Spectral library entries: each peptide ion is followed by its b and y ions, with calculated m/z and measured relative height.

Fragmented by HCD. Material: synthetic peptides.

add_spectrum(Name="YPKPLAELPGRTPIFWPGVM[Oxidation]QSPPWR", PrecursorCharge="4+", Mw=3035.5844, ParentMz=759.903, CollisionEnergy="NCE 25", peaks=[(175.1190, 10, "y1"), (261.1234, 4, "b2"), (278.1555, 15, "y4^2"), (385.7008, 3, "y6^2"), (389.2183, 7, "b3"), (400.2211, 3, "b7^2"), (456.7631, 9, "b8^2"), (458.2510, 7, "y3"), (459.2185, 10, "y7^2"), (508.7527, 3, "y8^2"), (555.3038, 47, "y4"), (585.7899, 93, "y10^2"), (623.0137, 6, "b16^3"), (642.3358, 28, "y5"), (662.3746, 5, "b12^2"), (674.3718, 3, "b18^3"), (678.8295, 18, "y11^2"), (707.3946, 8, "b19^3"), (710.9010, 3, "b13^2"), (752.3637, 7, "y12^2"), (767.4431, 24, "b14^2"), (770.3944, 30, "y6"), (799.4349, 10, "b7"), (813.4194, 4, "y21^3"), (828.1032, 10, "b22^3"), (840.9772, 86, "b15^2"), (912.5189, 13, "b8"), (917.4298, 22, "y7"), (934.0169, 100, "b16^2"), (1011.0540, 20, "b18^2"), (1060.5883, 15, "b19^2"), (1073.5197, 9, "y9"), (1170.5724, 19, "y10")])

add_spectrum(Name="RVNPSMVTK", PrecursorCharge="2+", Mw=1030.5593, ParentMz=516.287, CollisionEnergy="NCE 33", peaks=[(147.1128, 50, "y1"), (234.1399, 1, "b4^2"), (248.1605, 63, "y2"), (256.1768, 2, "b2"), (277.6559, 8, "b5^2"), (347.2289, 9, "y3"), (392.7104, 3, "b7^2"), (443.2342, 10, "b8^2"), (478.2694, 3, "y4"), (554.3045, 34, "b5"), (662.3542, 5, "y6"), (685.3450, 100, "b6"), (776.3971, 2, "y7"), (784.4134, 76, "b7"), (885.4611, 27, "b8")])

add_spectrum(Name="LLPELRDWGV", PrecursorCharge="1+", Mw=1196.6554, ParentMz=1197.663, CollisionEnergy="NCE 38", peaks=[(227.1754, 18, "b2"), (324.2282, 6, "b3"), (453.2708, 15, "b4"), (632.3151, 23, "y5"), (722.4559, 24, "b6"), (745.3992, 100, "y6"), (837.4828, 60, "b7"), (971.4945, 35, "y8"), (1080.5836, 11, "b9"), (1084.5786, 6, "y9")])

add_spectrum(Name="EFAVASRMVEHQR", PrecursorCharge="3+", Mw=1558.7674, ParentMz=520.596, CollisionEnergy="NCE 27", peaks=[(175.1190, 4, "y1"), (220.6219, 1, "y3^2"), (277.1183, 7, "b2"), (303.1775, 2, "y2"), (348.1554, 3, "b3"), (440.2365, 5, "y3"), (447.2238, 1, "b4"), (478.2482, 2, "y7^2"), (521.7642, 21, "y8^2"), (557.2827, 100, "y9^2"), (569.2791, 5, "y4"), (606.8170, 40, "y10^2"), (642.3355, 73, "y11^2"), (668.3475, 1, "y5"), (715.8697, 6, "y12^2"), (799.3879, 1, "y6"), (892.4346, 1, "b8")])

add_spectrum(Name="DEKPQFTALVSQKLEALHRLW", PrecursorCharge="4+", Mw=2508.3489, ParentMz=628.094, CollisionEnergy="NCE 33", peaks=[(205.0972, 5, "y1"), (245.0768, 17, "b2"), (299.6452, 4, "b5^2"), (306.1743, 15, "y4^2"), (318.1812, 4, "y2"), (362.7163, 4, "y5^2"), (373.1794, 18, "b6^2"), (389.2328, 1, "y9^3"), (398.2348, 8, "y6^2"), (423.7032, 17, "b7^2"), (431.9191, 1, "y10^3"), (459.2218, 10, "b8^2"), (460.9297, 12, "y11^3"), (462.7561, 2, "y7^2"), (470.2245, 1, "b4"), (474.2823, 19, "y3"), (493.9525, 15, "y12^3"), (515.7639, 3, "b9^2"), (519.2982, 7, "y8^2"), (531.6472, 13, "y13^3"), (555.3262, 7, "y14^3"), (565.2980, 1, "b10^2"), (583.3456, 23, "y9^2"), (589.0089, 3, "y15^3"), (598.2831, 22, "b5"), (608.8140, 1, "b11^2"), (611.3412, 38, "y4"), (647.3749, 12, "y10^2"), (680.7178, 1, "y17^3"), (690.8909, 100, "y11^2"), (713.0687, 26, "y18^3"), (724.4253, 15, "y5"), (740.4252, 72, "y12^2"), (745.3515, 15, "b6"), (755.7671, 6, "y19^3"), (793.4329, 1, "b14^2"), (795.4624, 16, "y6"), (796.9672, 36, "y13^2"), (832.4858, 33, "y14^2"), (846.3992, 6, "b7"), (857.9542, 1, "b15^2"), (883.0096, 13, "y15^2"), (893.4727, 2, "b16^2"), (917.4363, 21, "b8"), (924.5050, 16, "y7"), (956.5438, 12, "y16^2"), (1020.5731, 2, "y17^2"), (1030.5204, 8, "b9"), (1037.5891, 14, "y8"), (1129.5887, 1, "b10"), (1165.6841, 3, "y9")])

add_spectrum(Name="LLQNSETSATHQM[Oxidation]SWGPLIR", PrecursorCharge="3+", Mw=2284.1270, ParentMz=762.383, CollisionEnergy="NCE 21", peaks=[(227.1754, 39, "b2"), (355.2340, 17, "b3"), (469.2769, 12, "b4"), (671.3403, 10, "y11^2"), (706.8588, 12, "y12^2"), (750.3748, 25, "y13^2"), (800.8987, 39, "y14^2"), (865.4200, 37, "y15^2"), (908.9360, 39, "y16^2"), (965.9575, 100, "y17^2"), (1029.9867, 69, "y18^2"), (1086.5288, 12, "y19^2")])

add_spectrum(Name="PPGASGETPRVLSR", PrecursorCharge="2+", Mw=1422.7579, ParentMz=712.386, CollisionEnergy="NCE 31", peaks=[(175.1190, 18, "y1"), (262.1510, 5, "y2"), (323.1714, 6, "b4"), (375.2350, 5, "y3"), (410.2034, 4, "b5"), (414.7561, 3, "y7^2"), (474.3035, 3, "y4"), (551.3042, 3, "y10^2"), (596.2675, 10, "b7"), (615.3335, 29, "y12^2"), (625.3304, 7, "b13^2"), (663.8599, 100, "y13^2"), (727.4573, 6, "y6"), (828.5050, 8, "y7"), (950.4690, 2, "b10"), (1101.6011, 3, "y10"), (1229.6597, 3, "y12"), (1249.6536, 5, "b13"), (1326.7124, 5, "y13")])

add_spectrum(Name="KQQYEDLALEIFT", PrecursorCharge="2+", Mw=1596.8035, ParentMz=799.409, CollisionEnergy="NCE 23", peaks=[(120.0655, 1, "y1"), (257.1608, 1, "b2"), (267.1339, 49, "y2"), (380.2180, 7, "y3"), (385.2194, 2, "b3"), (453.2218, 1, "b7^2"), (488.7404, 9, "b8^2"), (509.2606, 5, "y4"), (545.2824, 22, "b9^2"), (548.2827, 2, "b4"), (609.8037, 100, "b10^2"), (622.3447, 3, "y5"), (666.3457, 46, "b11^2"), (677.3253, 3, "b5"), (693.3818, 2, "y6"), (739.8799, 13, "b12^2"), (792.3522, 2, "b6"), (905.4363, 7, "b7"), (976.4734, 17, "b8"), (1050.5354, 1, "y9"), (1089.5575, 14, "b9"), (1218.6001, 39, "b10"), (1331.6842, 24, "b11")])